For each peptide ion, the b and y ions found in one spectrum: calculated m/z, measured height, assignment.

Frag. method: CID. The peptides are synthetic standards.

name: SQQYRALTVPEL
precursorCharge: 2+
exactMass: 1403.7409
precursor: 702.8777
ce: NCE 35
peakList:
  1047.558: 100.0  # b9
  358.197: 56.0  # y3
  671.397: 10.0  # y6
  948.490: 7.0  # b8
  457.266: 5.0  # y4
  847.442: 5.0  # b7
  637.330: 4.0  # b11++
  659.362: 4.0  # y11++
  558.313: 3.0  # y5
  572.809: 3.0  # b10++
  663.321: 3.0  # b5
  524.283: 2.0  # b9++
  595.332: 1.0  # y10++
  734.358: 1.0  # b6

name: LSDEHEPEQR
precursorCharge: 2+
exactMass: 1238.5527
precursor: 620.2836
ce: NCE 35
peakList:
  529.273: 100.0  # y4
  711.294: 56.0  # b6
  658.315: 37.0  # y5
  303.178: 28.0  # y2
  563.742: 27.0  # y9++
  795.374: 25.0  # y6
  520.226: 23.0  # y8++
  582.252: 22.0  # b5
  937.390: 21.0  # b8
  398.191: 14.0  # y6++
  462.712: 12.0  # y7++
  445.193: 5.0  # b4
  924.417: 4.0  # y7
  1039.444: 4.0  # y8
  1065.448: 4.0  # b9
  316.150: 2.0  # b3
  432.220: 2.0  # y3
  469.199: 1.0  # b8++
  808.347: 1.0  # b7

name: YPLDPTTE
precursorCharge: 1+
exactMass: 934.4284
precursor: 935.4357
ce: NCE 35
peakList:
  489.234: 100.0  # b4
  447.209: 71.0  # y4
  788.383: 35.0  # b7
  772.372: 29.0  # y7
  562.235: 24.0  # y5
  687.335: 19.0  # b6
  350.156: 3.0  # y3
  374.207: 3.0  # b3
  586.287: 3.0  # b5
  675.320: 2.0  # y6

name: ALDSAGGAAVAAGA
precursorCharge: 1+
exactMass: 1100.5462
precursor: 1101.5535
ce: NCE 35
peakList:
  955.484: 100.0  # b12
  813.410: 63.0  # b10
  884.447: 61.0  # b11
  1012.506: 57.0  # b13
  714.342: 25.0  # b9
  643.305: 8.0  # b8
  1030.516: 4.0  # y13
  644.336: 3.0  # y9
  459.256: 2.0  # y6
  530.293: 2.0  # y7
  572.267: 2.0  # b7
  587.315: 2.0  # y8
  715.373: 2.0  # y10
  802.405: 1.0  # y11
  917.432: 1.0  # y12

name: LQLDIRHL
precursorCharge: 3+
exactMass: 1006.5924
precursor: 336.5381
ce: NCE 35
peakList:
  269.677: 100.0  # y4++
  383.732: 23.0  # y6++
  470.261: 23.0  # b4
  242.150: 11.0  # b2
  438.756: 10.0  # b7++
  447.761: 8.0  # y7++
  327.190: 2.0  # y5++
  425.262: 2.0  # y3
  132.102: 1.0  # y1

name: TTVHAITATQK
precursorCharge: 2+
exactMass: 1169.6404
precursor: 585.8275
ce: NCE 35
peakList:
  435.246: 100.0  # y8++
  732.425: 73.0  # y7
  484.780: 54.0  # y9++
  661.388: 43.0  # y6
  869.484: 41.0  # y8
  548.304: 28.0  # y5
  439.230: 25.0  # b4
  510.267: 25.0  # b5
  623.351: 12.0  # b6
  535.304: 10.0  # y10++
  376.219: 9.0  # y3
  447.256: 9.0  # y4
  724.399: 8.0  # b7
  968.552: 8.0  # y9
  795.436: 6.0  # b8
  896.484: 5.0  # b9
  1024.542: 5.0  # b10
  512.775: 4.0  # b10++
  275.171: 3.0  # y2
  203.103: 2.0  # b2
  302.171: 2.0  # b3

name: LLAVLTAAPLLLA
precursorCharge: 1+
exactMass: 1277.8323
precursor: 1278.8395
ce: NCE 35
peakList:
  1189.792: 100.0  # b12
  1076.708: 86.0  # b11
  753.487: 46.0  # b8
  963.624: 26.0  # b10
  526.360: 11.0  # y5
  597.397: 10.0  # y6
  682.450: 8.0  # b7
  850.540: 5.0  # b9
  668.434: 3.0  # y7
  1165.755: 3.0  # y12
  769.482: 2.0  # y8
  882.566: 2.0  # y9
  981.634: 2.0  # y10
  510.365: 1.0  # b5